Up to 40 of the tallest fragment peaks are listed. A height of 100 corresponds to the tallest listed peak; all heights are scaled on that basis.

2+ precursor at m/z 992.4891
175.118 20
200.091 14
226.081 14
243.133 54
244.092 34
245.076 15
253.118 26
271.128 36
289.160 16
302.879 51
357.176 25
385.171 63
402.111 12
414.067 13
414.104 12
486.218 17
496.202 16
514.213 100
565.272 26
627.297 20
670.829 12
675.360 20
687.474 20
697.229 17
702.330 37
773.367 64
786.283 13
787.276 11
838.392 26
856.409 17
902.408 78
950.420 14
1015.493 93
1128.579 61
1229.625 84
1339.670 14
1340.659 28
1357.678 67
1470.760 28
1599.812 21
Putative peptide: (+42.01)-DLNELQTLIEAHFENR
Probability: 85%
Close rivals: -
Modifications: acetylation on the N-terminus | Intensity explained: 84% | Cleavages seen: 13 of 15 | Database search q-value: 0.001 | Species: Mus musculus | Residues whose order the peaks leave open: D1-L2, F13-E14
Interpreted peaks:
175.118 20 y1
200.091 14 unknown
226.081 14 internal-NE-H2O
243.133 54 a2
244.092 34 internal-NE
245.076 15 unknown
253.118 26 b2-H2O
271.128 36 b2
289.160 16 y2
302.879 51 unknown
357.176 25 a3
385.171 63 b3
402.111 12 unknown
414.067 13 unknown
414.104 12 unknown
486.218 17 a4
496.202 16 b4-H2O
514.213 100 b4
565.272 26 y4
627.297 20 b5
670.829 12 y11-NH3++
675.360 20 unknown
687.474 20 unknown
697.229 17 unknown
702.330 37 y5
773.367 64 y6
786.283 13 unknown
787.276 11 unknown
838.392 26 b7-H2O
856.409 17 b7
902.408 78 y7
950.420 14 unknown
1015.493 93 y8
1128.579 61 y9
1229.625 84 y10
1339.670 14 y11-H2O
1340.659 28 y11-NH3
1357.678 67 y11
1470.760 28 y12
1599.812 21 y13

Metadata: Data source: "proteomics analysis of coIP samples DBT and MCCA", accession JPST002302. Sample origin: Mus musculus. Recorded for this sample: genotype: wild type; treatment: anti-MCCA antibody pull-down. The enzyme used for digestion was trypsin. Mass spectrometer: Q Exactive. Fragmentation method: HCD.